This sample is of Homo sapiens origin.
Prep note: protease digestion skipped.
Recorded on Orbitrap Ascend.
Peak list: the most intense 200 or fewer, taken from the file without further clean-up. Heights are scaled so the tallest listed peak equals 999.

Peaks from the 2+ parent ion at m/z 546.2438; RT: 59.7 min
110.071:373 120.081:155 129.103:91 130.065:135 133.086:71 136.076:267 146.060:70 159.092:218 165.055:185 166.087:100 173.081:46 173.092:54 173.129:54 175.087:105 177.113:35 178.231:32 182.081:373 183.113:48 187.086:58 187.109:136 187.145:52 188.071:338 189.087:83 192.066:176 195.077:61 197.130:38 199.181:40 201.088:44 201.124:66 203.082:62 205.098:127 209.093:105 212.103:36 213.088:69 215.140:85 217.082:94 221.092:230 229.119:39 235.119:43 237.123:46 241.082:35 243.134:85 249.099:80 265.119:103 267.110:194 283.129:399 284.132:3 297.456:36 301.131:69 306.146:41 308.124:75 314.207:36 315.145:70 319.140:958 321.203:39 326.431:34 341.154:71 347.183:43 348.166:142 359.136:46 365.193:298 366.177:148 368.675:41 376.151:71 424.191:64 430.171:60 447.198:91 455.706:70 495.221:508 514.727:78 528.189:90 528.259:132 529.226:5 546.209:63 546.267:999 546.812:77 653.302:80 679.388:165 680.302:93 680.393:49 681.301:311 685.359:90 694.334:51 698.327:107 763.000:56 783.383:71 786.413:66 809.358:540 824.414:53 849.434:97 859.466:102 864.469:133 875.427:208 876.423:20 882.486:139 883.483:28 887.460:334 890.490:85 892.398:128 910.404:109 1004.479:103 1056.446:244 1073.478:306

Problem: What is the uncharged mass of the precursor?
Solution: 1090.473 Da; that is (m/z − 1.00728) times 2.

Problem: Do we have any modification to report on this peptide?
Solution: No modification to report.

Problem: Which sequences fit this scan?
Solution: HEVEWQTY
Posterior probability: 0.99
Competing matches: none found

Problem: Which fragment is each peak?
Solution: y1 = 182.08 | y2 = 283.13 | b2 = 267.11 | b3 = 366.18 | b4 = 495.22 | b5 = 681.30 | b5^2 = 341.15 | b6 = 809.36 | b7 = 910.40 | b7^2 = 455.71 | y2-H2O = 265.12 | b2-H2O = 249.10 | b3-H2O = 348.17 | b7-H2O = 892.40 | b7-NH3^2 = 447.20 | a5 = 653.30 | imm H = 110.07 | imm Y = 136.08 | imm W = 159.09 | y2 13C = 284.13

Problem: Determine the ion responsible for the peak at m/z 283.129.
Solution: That peak, m/z 283.129, is y2: the last 2 residues (TY), charge 1+.